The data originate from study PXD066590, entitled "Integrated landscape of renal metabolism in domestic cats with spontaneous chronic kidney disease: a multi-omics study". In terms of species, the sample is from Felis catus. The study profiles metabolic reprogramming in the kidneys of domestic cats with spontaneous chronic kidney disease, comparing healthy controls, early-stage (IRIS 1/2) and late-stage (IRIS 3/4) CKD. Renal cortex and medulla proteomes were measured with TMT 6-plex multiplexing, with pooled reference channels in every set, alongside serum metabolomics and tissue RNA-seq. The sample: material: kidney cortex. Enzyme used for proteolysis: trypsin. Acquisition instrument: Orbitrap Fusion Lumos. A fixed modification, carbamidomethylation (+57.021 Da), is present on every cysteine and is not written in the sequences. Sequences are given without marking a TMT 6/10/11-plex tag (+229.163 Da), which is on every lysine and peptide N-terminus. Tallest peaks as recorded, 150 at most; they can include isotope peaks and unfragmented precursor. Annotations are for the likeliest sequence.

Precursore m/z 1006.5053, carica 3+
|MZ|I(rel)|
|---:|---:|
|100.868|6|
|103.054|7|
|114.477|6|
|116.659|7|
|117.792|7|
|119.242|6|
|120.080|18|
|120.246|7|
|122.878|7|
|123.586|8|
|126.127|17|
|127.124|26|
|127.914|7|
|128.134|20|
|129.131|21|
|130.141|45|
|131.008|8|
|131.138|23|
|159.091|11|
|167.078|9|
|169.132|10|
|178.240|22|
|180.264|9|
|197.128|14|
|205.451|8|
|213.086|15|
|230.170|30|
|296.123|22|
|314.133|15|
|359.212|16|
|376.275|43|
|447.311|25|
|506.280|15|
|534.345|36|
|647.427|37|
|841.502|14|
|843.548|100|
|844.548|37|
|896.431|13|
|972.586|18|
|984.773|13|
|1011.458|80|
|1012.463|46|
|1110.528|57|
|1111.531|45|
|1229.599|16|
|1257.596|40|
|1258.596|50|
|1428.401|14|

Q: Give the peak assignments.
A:
y1 +K: 376.275
y2 +A: 447.311
y3 +S: 534.345
y4 +L: 647.427
y6 +PV: 843.548
y7 +E: 972.586
b1 +E: 359.212
b2 +F: 506.280
b5 +FQD: 896.431
b6 +D: 1011.458
b7 +V: 1110.528
b8 +F: 1257.596
a8: 1229.599
PV-CO internal: 169.132
PV internal: 197.128
PD internal: 213.086
PDT-H2O internal: 296.123
PDT internal: 314.133
immonium F: 120.080
immonium W: 159.091
cleaved tag: 230.170
reporter: 126.127
reporter: 127.124
reporter: 128.134
reporter: 129.131
reporter: 130.141
reporter: 131.138
y6 13C: 844.548
b6 13C: 1012.463
b7 13C: 1111.531
b8 13C: 1258.596

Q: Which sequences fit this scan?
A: EFFQDDVFPDTAMSWEPVLSAK [almost certain, 99%]

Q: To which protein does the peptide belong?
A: Coronin (LOC101093982, A0ABI7WHQ9), residues 819 to 840.

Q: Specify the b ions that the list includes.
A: b1, b2, b5, b6, b7 and b8.

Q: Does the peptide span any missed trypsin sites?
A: No.